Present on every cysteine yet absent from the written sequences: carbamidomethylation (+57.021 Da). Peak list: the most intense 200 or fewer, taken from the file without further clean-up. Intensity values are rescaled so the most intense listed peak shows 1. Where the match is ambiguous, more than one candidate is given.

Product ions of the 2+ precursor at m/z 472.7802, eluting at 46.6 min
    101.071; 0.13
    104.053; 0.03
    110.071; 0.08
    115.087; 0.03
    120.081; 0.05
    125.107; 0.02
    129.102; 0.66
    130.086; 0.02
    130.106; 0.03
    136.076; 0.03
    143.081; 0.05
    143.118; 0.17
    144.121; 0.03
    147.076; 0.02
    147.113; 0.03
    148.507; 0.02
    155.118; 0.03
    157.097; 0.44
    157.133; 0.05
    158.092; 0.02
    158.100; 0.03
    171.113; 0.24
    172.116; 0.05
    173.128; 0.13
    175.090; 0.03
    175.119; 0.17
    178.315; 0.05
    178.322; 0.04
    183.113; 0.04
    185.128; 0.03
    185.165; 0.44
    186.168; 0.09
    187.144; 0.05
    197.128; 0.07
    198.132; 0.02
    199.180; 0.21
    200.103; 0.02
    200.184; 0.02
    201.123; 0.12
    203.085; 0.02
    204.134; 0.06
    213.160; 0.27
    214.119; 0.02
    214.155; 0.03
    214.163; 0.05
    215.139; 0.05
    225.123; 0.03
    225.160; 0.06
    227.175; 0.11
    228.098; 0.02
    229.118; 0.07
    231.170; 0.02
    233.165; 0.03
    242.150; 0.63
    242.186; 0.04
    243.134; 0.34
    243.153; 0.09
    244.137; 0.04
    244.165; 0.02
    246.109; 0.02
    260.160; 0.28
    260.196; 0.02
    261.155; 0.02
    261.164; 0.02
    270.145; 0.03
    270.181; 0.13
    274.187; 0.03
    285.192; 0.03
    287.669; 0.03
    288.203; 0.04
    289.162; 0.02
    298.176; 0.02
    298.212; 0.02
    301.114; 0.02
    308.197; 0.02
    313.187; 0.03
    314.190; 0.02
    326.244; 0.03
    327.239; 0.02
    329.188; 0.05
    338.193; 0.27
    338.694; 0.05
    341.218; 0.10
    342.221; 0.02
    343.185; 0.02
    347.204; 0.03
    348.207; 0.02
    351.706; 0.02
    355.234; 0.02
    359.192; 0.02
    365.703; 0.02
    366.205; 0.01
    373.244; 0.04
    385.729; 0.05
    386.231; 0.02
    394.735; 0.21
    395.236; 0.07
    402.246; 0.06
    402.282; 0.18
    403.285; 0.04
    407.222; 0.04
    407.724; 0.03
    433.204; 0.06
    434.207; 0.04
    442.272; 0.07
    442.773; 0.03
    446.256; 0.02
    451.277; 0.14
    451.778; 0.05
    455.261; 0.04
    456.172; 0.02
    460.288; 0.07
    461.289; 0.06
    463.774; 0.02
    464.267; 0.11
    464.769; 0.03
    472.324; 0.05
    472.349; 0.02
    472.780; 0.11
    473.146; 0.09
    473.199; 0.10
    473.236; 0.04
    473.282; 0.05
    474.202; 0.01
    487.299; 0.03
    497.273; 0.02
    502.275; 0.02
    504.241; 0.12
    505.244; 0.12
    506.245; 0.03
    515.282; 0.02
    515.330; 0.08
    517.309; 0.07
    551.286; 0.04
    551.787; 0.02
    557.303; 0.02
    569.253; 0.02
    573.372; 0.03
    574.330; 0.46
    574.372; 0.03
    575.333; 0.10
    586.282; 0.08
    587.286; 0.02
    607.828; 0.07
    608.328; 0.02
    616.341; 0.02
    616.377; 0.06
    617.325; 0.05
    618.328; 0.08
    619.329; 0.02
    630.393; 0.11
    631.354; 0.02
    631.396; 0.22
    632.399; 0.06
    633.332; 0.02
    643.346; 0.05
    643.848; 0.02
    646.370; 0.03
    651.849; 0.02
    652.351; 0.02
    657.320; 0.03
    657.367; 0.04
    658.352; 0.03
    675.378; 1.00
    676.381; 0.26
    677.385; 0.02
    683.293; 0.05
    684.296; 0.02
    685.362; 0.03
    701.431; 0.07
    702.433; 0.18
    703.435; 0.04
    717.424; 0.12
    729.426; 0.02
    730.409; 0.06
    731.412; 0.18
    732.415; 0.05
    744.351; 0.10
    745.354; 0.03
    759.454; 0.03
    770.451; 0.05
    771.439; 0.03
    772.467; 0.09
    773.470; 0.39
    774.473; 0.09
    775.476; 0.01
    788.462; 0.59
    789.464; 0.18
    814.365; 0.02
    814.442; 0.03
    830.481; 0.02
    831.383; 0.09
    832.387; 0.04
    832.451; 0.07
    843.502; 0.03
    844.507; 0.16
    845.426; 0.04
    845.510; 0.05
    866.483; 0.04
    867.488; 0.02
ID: [Carbamyl]-ILTGDKVR
Conf.: 80%
Also possible: something unlisted - 20%
Neutral mass: 943.546 Da
Fragment matches:
* 675.378 = y6
* 129.102 = a1
* 788.462 = y7
* 574.330 = y5
* 157.097 = b1
* 338.193 = y6²⁺
* 676.381 = y6 iso1
* 394.735 = y7²⁺
* 402.282 = y3
* 789.464 = y7 iso1
* 175.119 = y1
* 270.181 = b2
* 464.267 = p-NH3²⁺
* 472.780 = p²⁺
* 575.333 = y5 iso1
* 395.236 = y7²⁺ iso1
* 517.309 = y4
* 338.694 = y6²⁺ iso1
* 329.188 = y6-H2O²⁺
* 657.367 = y6-H2O
* 242.186 = a2
* 403.285 = y3 iso1
* 274.187 = y2
* 658.352 = y6-NH3
* 464.769 = p-NH3²⁺ iso1
* 130.106 = a1 iso1
* 771.439 = y7-NH3
* 158.100 = b1 iso1
* 287.669 = y5²⁺
* 557.303 = y5-NH3
* 463.774 = p-H2O²⁺
* 158.092 = y1-NH3
* 677.385 = y6 iso2

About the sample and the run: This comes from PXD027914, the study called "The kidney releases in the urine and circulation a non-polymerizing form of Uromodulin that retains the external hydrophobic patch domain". Recorded for this sample: organism: Homo sapiens; method: Orbitrap Fusion Lumos, trypsin digest, EThcD. Digested with trypsin. Fragmentation by HCD.